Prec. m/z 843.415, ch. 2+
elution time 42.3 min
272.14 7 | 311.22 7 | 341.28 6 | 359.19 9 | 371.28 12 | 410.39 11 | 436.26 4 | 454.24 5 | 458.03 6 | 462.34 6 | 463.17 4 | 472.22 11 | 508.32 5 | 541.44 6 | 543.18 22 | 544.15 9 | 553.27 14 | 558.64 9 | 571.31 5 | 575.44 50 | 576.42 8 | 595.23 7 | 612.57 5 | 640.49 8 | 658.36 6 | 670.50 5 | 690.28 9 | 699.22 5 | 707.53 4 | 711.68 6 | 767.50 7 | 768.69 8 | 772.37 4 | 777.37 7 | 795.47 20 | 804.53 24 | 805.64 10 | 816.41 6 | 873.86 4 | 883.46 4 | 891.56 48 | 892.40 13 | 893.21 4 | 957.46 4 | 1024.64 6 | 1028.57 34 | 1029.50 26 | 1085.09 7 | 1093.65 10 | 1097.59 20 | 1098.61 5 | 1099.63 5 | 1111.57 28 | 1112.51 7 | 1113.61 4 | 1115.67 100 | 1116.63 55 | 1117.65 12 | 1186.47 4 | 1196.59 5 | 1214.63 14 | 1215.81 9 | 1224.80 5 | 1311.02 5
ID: C(+39.99)KSLVSHSNDLSSLR
Estimated confidence: 0.90
Explained intensity: 72%
Bonds covered: 9 of 14
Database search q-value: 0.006
Measured neutral mass: 1684.815 Da
Residues the ladder does not order: C1-K2, N9-D10, S12-R15
Explained peaks:
ion	m/z
b2	272.14
b3-H2O	341.28
b3	359.19
b4-H2O	454.24
y4	462.34
b4	472.22
b5-H2O	553.27
y10^2+	558.64
b5	571.31
y5	575.44
y5 iso1	576.42
b6-H2O	640.49
b6	658.36
a7	767.50
b7-H2O	777.37
b7	795.47
y7	804.53
y7 iso1	805.64
y8	891.56
y8 iso1	892.40
y9	1028.57
y9 iso1	1029.50
b10-H2O	1093.65
y10-H2O	1097.59
b10	1111.57
b10 iso1	1112.51
y10	1115.67
y10 iso1	1116.63
y11	1214.63
y11 iso1	1215.81

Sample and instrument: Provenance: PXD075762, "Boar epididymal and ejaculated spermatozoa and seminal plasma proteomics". The sample material stems from Sus scrofa domesticus. Sample conditions: strain: Pietrain; material: epididymal spermatozoa; health: mature fertile; fraction: gel band 16; extract: SDS extraction, SDS-PAGE in-gel tryptic digest. Proteins were digested with trypsin. Measured on LTQ Orbitrap Velos (CID). Low-resolution MS/MS; allow 0.5 m/z on fragment masses.